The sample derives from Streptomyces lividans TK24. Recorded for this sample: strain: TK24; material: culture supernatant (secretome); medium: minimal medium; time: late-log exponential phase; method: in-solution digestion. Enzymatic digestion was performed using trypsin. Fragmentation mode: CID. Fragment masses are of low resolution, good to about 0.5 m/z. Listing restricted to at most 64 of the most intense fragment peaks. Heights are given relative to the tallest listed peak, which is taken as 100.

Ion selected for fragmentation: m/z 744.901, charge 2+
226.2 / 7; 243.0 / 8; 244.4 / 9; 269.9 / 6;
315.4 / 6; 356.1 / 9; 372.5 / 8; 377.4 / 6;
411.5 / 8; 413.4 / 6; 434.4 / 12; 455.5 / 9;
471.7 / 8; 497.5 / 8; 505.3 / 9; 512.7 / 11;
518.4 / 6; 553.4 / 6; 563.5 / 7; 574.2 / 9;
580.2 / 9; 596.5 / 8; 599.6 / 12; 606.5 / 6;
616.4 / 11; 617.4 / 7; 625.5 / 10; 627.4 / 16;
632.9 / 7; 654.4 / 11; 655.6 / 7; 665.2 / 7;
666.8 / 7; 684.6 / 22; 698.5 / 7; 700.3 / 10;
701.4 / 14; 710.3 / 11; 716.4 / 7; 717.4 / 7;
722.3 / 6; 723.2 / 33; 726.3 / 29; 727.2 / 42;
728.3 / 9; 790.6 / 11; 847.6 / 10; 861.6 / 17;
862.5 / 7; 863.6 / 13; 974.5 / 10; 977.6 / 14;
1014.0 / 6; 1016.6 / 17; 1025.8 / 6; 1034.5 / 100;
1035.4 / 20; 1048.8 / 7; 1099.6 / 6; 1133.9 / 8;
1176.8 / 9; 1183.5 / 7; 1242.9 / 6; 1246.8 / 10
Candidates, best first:
1) IELVGDDGTTTVLR | 90%
Mods: none
Formula: C63H109N17O24
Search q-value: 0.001
Protein match: Isocitrate dehydrogenase [NADP] (icd, A0ABN4DL94)
Precursor neutral mass: 1487.787 Da
Residues the ladder does not order: I1-E2, L3-V4, D7-R14
Annotated peaks: 977.6 y9; 1034.5 y10 +G; 1246.8 y12 +LV; 455.5 b4; 512.7 b5 +G; 627.4 b6 +D; 1016.6 y10-H2O; 1035.4 y10 isotope